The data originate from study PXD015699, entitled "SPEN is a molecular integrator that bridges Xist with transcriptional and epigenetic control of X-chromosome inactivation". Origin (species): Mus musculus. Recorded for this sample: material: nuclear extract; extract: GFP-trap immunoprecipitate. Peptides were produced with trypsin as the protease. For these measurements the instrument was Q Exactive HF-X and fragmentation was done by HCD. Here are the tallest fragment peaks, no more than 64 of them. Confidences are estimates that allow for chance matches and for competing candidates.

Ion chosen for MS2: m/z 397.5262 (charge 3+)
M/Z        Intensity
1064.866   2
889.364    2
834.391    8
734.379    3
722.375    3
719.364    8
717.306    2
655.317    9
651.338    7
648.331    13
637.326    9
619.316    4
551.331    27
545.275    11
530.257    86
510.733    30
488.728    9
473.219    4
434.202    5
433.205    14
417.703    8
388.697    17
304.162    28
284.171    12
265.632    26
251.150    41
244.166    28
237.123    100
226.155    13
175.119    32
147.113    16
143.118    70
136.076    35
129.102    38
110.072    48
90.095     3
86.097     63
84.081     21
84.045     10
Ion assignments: 84.045 (E-H2O immonium); 84.081 (K-NH3 immonium); 86.097 (L/I immonium); 143.118 (a2); 175.119 (y1); 304.162 (y2); 417.703 (y7 2+); 433.205 (y3); 473.219 (y8-H2O 2+); 510.733 (y9 2+); 648.331 (y5); 719.364 (y6); 834.391 (y7)
Plausible peptides:
1) GLGEDASKEER	confident, 99%
Modifications: none | Theoretical neutral mass: 1189.5575 Da | Mass error: -0.6 ppm | Cleavages seen: 7 of 10 | Source protein: Protein Shroom3 (Shroom3, Q9QXN0) | Protein positions: 1854-1864 | Protein's organism: Mus musculus